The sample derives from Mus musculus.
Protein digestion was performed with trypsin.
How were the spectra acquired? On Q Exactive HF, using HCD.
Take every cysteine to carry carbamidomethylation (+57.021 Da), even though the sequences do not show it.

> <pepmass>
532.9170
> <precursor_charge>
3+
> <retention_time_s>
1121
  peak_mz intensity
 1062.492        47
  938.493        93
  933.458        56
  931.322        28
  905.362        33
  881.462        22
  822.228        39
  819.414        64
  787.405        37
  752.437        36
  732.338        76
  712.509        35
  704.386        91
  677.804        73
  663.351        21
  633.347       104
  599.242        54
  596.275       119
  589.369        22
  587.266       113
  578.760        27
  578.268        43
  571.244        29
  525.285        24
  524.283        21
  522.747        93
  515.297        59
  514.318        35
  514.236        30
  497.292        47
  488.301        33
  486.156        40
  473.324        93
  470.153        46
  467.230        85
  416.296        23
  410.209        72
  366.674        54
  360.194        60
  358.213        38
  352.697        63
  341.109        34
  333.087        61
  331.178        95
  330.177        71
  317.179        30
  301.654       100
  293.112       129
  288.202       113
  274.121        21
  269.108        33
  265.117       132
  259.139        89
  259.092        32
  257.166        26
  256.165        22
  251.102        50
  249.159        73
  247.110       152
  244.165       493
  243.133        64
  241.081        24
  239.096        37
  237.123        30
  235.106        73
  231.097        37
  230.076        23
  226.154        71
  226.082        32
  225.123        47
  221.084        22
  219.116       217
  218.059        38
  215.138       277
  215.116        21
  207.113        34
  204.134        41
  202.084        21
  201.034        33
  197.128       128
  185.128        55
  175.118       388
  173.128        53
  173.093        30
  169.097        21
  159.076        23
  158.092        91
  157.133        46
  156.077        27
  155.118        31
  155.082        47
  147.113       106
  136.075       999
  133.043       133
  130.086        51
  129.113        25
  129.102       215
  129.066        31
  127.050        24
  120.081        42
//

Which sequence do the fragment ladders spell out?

The precursor's neutral mass is 1595.729 Da, given m/z 532.9170 and charge 3+.

Here is the y series, read from the C-terminus and starting from water plus a proton (19.018):
y1 175.118: +156.100 = R
y2 288.202: +113.084 = L/I
y3 416.296: +128.094 = K
y4 473.324: +57.028 = G
y5 633.347: +160.023 = C(+57.02)
y6 704.386: +71.039 = A
y7 819.414: +115.028 = D
y8 933.458: +114.044 = N
y9 1062.492: +129.034 = E
MH+ - last y ion: 534.24 = a gap of unknown composition

From these steps alone: [534.24]ENDACGKLR. I and L are not distinguished.

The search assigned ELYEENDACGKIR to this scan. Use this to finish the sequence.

534.24: ELYE, 534.233 by calculation
The whole peptide comes to 1595.725 Da, against 1595.729 measured.

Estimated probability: 0.99
Marked peaks: imm R = 129.113 | imm C(cam) = 133.043 | imm Y = 136.075 | y1-NH3 = 158.092 | y1 = 175.118 | a2 = 215.138 | CG internal = 218.059 | b2-H2O = 225.123 | ND internal = 230.076 | EE-CO internal = 231.097 | EE-H2O internal = 241.081 | b2 = 243.133 | EE internal = 259.092 | YE-CO internal = 265.117 | y2 = 288.202 | YE internal = 293.112 | y5 2+ = 317.179 | y6 2+ = 352.697 | y7 2+ = 410.209 | y3 = 416.296 | y8 2+ = 467.230 | y4 = 473.324 | y9-H2O 2+ = 522.747 | y10-H2O 2+ = 587.266 | y10 2+ = 596.275 | y5 = 633.347 | y11 2+ = 677.804 | y6 = 704.386 | y7 = 819.414 | y8 = 933.458 | y9 = 1062.492